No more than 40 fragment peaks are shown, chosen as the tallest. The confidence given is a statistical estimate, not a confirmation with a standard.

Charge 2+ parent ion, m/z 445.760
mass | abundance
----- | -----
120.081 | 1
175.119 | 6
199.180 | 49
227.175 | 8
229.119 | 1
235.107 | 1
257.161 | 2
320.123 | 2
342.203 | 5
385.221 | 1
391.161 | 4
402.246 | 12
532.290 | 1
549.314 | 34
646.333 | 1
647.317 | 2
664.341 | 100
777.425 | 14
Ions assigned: 175.119 y(1), 402.246 y(4), 549.314 y(5), 664.341 y(6), 777.425 y(7), 227.175 b(2), 342.203 b(3), 257.161 y(2)-NH3, 385.221 y(4)-NH3, 532.290 y(5)-NH3, 646.333 y(6)-H2O, 647.317 y(6)-NH3, 199.180 a(2), 229.119 ID internal, 320.123 DFG internal, 391.161 DFGA internal, 120.081 F immonium
Suggested sequence: LIDFGAVR (high, 99%)
Mods: none
Elemental formula: C41H67N11O11
Calculated monoisotopic mass: 889.5022 Da
Explained intensity: 99%
Cleavages seen: 5 of 7
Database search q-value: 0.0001
Protein: Serine/threonine protein kinase (Amuc_1994, B2UP34)
Organism: Akkermansia muciniphila
Neutral mass: 889.505 Da

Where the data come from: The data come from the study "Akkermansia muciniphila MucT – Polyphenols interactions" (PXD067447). In terms of species, the sample is from Akkermansia muciniphila ATCC BAA-835. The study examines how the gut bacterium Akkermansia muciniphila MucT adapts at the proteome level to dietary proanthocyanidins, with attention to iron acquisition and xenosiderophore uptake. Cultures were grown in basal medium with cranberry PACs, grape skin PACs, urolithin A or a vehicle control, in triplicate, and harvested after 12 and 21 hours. Conditions of this sample: strain: MucT (ATCC BAA-835); material: cells; medium: basal medium; treatment: vehicle control; time: 12 h. The proteins were cleaved with trypsin. Fragmentation was carried out by HCD, with Orbitrap Exploris 480 as the instrument.